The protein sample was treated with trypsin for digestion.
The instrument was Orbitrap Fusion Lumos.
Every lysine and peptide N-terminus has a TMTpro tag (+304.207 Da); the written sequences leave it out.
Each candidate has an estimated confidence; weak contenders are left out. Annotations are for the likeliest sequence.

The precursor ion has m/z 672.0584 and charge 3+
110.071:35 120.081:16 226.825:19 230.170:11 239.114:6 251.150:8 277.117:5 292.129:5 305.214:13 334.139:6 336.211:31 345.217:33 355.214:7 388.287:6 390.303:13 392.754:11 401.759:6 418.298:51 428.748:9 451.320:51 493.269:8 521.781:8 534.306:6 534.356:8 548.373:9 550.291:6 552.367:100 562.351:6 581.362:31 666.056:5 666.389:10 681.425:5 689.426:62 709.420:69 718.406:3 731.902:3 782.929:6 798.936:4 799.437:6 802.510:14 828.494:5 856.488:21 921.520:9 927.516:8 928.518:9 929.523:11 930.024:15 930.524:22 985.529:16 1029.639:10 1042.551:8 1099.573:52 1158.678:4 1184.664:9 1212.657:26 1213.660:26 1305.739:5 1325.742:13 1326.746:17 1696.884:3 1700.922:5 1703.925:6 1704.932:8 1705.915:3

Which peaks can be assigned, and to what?
- 451.320: y(1) +K
- 552.367: y(2) +T
- 689.426: y(3) +H
- 345.217: y(3)^2
- 802.510: y(4) +L
- 401.759: y(4)^2
- 1029.639: y(7) +GGL
- 1158.678: y(8) +E
- 1305.739: y(9) +F
- 798.936: y(11)^2 +YQ
- 418.298: b(1) +I
- 581.362: b(2) +Y
- 709.420: b(3) +Q
- 856.488: b(4) +F
- 985.529: b(5) +E
- 1042.551: b(6) +G
- 1099.573: b(7) +G
- 1212.657: b(8) +L
- 1325.742: b(9) +L
- 731.902: b(10)^2 +H
- 534.356: y(2)-H2O
- 336.211: y(3)-H2O^2
- 392.754: y(4)-H2O^2
- 390.303: a(1)
- 681.425: a(3)
- 828.494: a(4)
- 1184.664: a(8)
- 666.056: p-H2O^3
- 666.389: p-NH3^3
- 239.114: int(HT)
- 251.150: int(LH)
- 277.117: int(FE)
- 292.129: int(YQ)
- 334.139: int(FEG)
- 110.071: immonium H
- 120.081: immonium F
- 305.214: intact tag
- 799.437: y(11)^2+i
- 1213.660: b(8)+i
- 1326.746: b(9)+i

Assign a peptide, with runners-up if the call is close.
IYQFEGGLLHTK (confidence 0.99)

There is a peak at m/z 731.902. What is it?
The signal at m/z 731.902 corresponds to b(10)^2, namely the first 10 residues (IYQFEGGLLH), charge 2+.